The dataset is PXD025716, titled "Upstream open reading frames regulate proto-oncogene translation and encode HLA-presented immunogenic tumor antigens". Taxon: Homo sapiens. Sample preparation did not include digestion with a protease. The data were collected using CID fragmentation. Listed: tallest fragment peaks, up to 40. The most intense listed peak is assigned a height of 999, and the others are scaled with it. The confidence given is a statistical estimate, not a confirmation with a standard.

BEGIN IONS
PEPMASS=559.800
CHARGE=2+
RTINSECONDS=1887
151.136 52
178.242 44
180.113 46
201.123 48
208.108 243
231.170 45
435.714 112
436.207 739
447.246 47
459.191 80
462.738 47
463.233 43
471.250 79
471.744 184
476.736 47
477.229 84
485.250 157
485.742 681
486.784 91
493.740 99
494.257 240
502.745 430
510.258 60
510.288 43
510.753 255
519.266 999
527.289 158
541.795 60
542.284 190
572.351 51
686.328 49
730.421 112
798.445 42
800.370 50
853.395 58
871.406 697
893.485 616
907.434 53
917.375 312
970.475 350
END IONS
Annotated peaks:
m/z 231.170: y2
m/z 572.351: y5
m/z 730.421: y7
m/z 893.485: y8
m/z 447.246: y8^2
m/z 494.257: b9^2
m/z 208.108: b2-H2O
m/z 686.328: b6-NH3
m/z 800.370: b7-NH3
m/z 871.406: b8-NH3
m/z 435.714: b8-H2O^2
m/z 436.207: b8-NH3^2
m/z 970.475: b9-NH3
m/z 485.250: b9-H2O^2
m/z 485.742: b9-NH3^2
What it could be:
#1 QPYGTRNAVL - 0.99
Intensity explained: 54%; Backbone bonds with an ion: 5 of 9; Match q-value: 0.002; Protein match: BOS complex subunit NCLN (NCLN, Q969V3); Residues: 59-68; Measured neutral mass: 1117.585 Da; Order not shown by the fragments: Q1-P2, G4-T5, R6-A8